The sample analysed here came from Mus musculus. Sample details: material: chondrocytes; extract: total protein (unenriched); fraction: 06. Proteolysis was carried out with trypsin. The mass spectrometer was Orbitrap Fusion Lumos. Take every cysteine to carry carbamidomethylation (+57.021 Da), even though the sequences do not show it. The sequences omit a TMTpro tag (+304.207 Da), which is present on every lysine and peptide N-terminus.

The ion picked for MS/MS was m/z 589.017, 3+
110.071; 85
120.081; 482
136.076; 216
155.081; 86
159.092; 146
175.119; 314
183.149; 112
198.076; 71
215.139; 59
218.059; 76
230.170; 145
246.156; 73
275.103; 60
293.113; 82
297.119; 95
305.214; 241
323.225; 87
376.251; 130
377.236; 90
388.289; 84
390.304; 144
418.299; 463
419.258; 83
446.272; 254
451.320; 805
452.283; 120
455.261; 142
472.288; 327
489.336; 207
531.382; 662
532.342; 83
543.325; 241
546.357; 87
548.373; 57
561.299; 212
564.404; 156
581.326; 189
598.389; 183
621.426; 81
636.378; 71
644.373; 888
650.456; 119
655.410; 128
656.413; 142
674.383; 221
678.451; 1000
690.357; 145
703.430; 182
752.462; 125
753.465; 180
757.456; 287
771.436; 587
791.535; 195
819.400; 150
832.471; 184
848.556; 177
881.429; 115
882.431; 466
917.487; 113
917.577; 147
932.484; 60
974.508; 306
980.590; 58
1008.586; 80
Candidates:
* ILFIGCITAPTVR - 99%
Mods: only the fixed ones; Cleavages seen: 10 of 12; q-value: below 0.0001
Labelled peaks: 175.12 = y(1), 472.29 = y(4), 543.33 = y(5), 644.37 = y(6), 757.46 = y(7), 917.49 = y(8), 974.51 = y(9), 418.30 = b(1), 531.38 = b(2), 678.45 = b(3), 791.54 = b(4), 848.56 = b(5), 1008.59 = b(6), 455.26 = y(4)-NH3, 390.30 = a(1), 650.46 = a(3), 980.59 = a(6), 215.14 = internal IT, 218.06 = internal GC, 120.08 = imm F, 305.21 = tag ion